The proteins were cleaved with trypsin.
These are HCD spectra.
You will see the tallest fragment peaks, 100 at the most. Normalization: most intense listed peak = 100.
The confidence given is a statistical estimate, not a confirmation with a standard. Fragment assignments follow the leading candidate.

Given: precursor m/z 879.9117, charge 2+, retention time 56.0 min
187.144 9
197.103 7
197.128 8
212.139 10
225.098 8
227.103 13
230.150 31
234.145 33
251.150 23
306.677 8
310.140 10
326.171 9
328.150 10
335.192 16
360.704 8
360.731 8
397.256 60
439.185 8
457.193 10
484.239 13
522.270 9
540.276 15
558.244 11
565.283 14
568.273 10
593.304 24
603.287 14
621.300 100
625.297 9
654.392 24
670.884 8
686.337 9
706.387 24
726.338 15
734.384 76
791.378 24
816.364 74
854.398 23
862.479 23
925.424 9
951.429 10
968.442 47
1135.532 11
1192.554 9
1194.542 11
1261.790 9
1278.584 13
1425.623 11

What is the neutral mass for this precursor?
The m/z less the proton mass (1.00728), all multiplied by 2, is 1757.809 Da.

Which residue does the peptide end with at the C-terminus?
Serine (S).

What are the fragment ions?
234.145  y2
335.192  y3
565.283  y5
791.378  y7
568.273  b5
625.297  b6
726.338  b7
854.398  b8
968.442  b9
1194.542  b11
197.128  b2-H2O
326.171  b3-H2O
187.144  a2
540.276  a5
310.140  int(PET-H2O)
328.150  int(PET)
457.193  int(PETE)
558.244  int(PETET)
686.337  int(PETETK)

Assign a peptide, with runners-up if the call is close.
LTESHGTQNPETETKS (confident)

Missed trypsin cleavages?
1, namely after K15.

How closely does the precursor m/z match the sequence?
Theoretical m/z = 879.9107, thus error = +1.2 ppm.

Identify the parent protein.
histidine kinase (CT0531, Q8KF01), residues 695 to 710.

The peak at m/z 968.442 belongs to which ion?
m/z 968.442, ion b9, the first 9 residues (LTESHGTQN), charge 1+.